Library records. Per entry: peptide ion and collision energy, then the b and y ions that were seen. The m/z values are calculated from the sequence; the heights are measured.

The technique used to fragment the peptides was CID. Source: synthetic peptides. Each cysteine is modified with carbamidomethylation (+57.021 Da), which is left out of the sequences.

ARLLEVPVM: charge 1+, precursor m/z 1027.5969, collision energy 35
(341.230,2.4) b3
(346.180,3.4) y3
(445.248,1.3) y4
(454.314,8.2) b4
(574.291,0.7) y5
(583.356,100.0) b5
(682.425,25.9) b6
(687.375,0.7) y6
(779.477,2.5) b7
(800.459,1.6) y7
(878.546,34.0) b8
(956.560,0.6) y8

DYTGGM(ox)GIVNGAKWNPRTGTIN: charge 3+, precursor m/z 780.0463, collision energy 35
(246.145,1.2) y2
(279.098,3.9) b2
(331.185,1.9) y6^2
(347.193,7.3) y3
(380.145,4.5) b3
(404.214,1.4) y4
(437.167,2.6) b4
(494.188,4.1) b5
(505.262,4.6) y5
(593.820,11.0) y10^2
(629.339,41.9) y11^2
(641.224,25.7) b6
(661.363,6.6) y6
(698.245,18.3) b7
(714.871,100.0) y13^2
(733.840,5.5) b14^2
(758.416,30.2) y7
(764.405,35.1) y14^2
(790.862,1.8) b15^2
(811.329,6.5) b8
(820.947,9.8) y15^2
(839.388,30.7) b16^2
(849.458,25.2) y16^2
(872.458,21.9) y8
(910.398,31.9) b9
(917.439,7.7) b17^2
(922.975,10.3) y17^2
(951.486,27.6) y18^2
(979.997,71.3) y19^2
(996.473,7.2) b19^2
(1024.440,4.9) b10
(1030.521,54.2) y20^2
(1046.997,7.9) b20^2
(1058.538,7.2) y9
(1081.462,3.1) b11
(1103.539,21.1) b21^2
(1152.499,7.3) b12
(1186.633,10.0) y10
(1257.670,0.9) y11
(1280.594,1.0) b13
(1314.691,2.5) y12
(1428.734,3.0) y13
(1466.673,0.1) b14

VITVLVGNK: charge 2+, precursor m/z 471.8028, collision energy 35
(147.113,0.3) y1
(209.126,0.1) y4^2
(213.160,21.8) b2
(261.156,1.9) y2
(265.668,0.4) y5^2
(314.207,5.8) b3
(315.203,0.5) y6^2
(318.177,10.1) y3
(365.727,4.8) y7^2
(413.276,5.3) b4
(417.246,11.5) y4
(422.269,0.5) y8^2
(526.360,7.7) b5
(530.330,14.0) y5
(625.428,19.3) b6
(629.398,8.8) y6
(682.450,2.3) b7
(730.446,100.0) y7
(796.493,1.1) b8
(843.530,1.2) y8

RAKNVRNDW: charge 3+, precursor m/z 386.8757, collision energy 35
(205.097,18.2) y1
(228.146,1.8) b2
(235.645,0.8) b4^2
(285.180,2.4) b5^2
(295.638,0.2) y4^2
(320.124,2.8) y2
(345.172,0.4) y5^2
(356.240,7.7) b3
(363.230,7.7) b6^2
(402.193,0.4) y6^2
(420.252,9.4) b7^2
(434.167,0.9) y3
(466.241,0.2) y7^2
(470.283,7.0) b4
(477.765,100.0) b8^2
(501.759,0.3) y8^2
(569.352,0.1) b5
(590.268,5.5) y4
(689.337,2.5) y5
(803.379,0.5) y6
(931.474,0.1) y7

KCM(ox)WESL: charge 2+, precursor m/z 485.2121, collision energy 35
(219.134,47.7) y2
(289.133,2.4) b2
(311.627,1.7) b4^2
(348.177,5.6) y3
(376.149,6.2) b5^2
(419.665,48.1) b6^2
(436.168,23.3) b3
(534.256,18.3) y4
(622.248,15.9) b4
(681.291,3.7) y5
(751.290,100.0) b5
(838.322,55.2) b6
(841.322,3.9) y6

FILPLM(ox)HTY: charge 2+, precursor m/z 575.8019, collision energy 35
(182.081,0.5) y1
(261.160,52.8) b2
(283.129,1.0) y2
(284.115,0.1) y4^2
(340.657,0.1) y5^2
(374.244,25.0) b3
(389.184,5.4) y6^2
(420.188,2.4) y3
(434.741,0.1) b7^2
(445.726,48.1) y7^2
(471.297,1.3) b4
(485.265,4.4) b8^2
(502.268,0.9) y8^2
(567.223,8.0) y4
(584.381,0.2) b5
(680.307,1.5) y5
(731.416,1.4) b6
(777.360,100.0) y6
(868.475,0.9) b7
(890.444,56.3) y7
(969.523,0.7) b8
(1003.528,0.3) y8

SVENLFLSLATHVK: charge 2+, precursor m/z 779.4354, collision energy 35
(246.181,2.2) y2
(316.150,1.9) b3
(378.224,0.1) y7^2
(383.240,6.2) y3
(430.193,5.3) b4
(484.288,30.1) y4
(508.300,6.6) y9^2
(543.277,21.3) b5
(555.325,45.5) y5
(564.842,1.4) y10^2
(621.864,16.0) y11^2
(668.409,53.8) y6
(686.385,35.8) y12^2
(690.346,10.8) b6
(706.383,1.2) b13^2
(735.919,2.9) y13^2
(755.441,93.1) y7
(803.430,7.9) b7
(868.525,67.0) y8
(890.462,9.9) b8
(1003.546,8.7) b9
(1015.594,100.0) y9
(1074.583,10.0) b10
(1128.678,15.9) y10
(1175.631,2.5) b11
(1242.720,10.4) y11
(1312.690,9.2) b12
(1371.763,6.6) y12
(1411.758,16.4) b13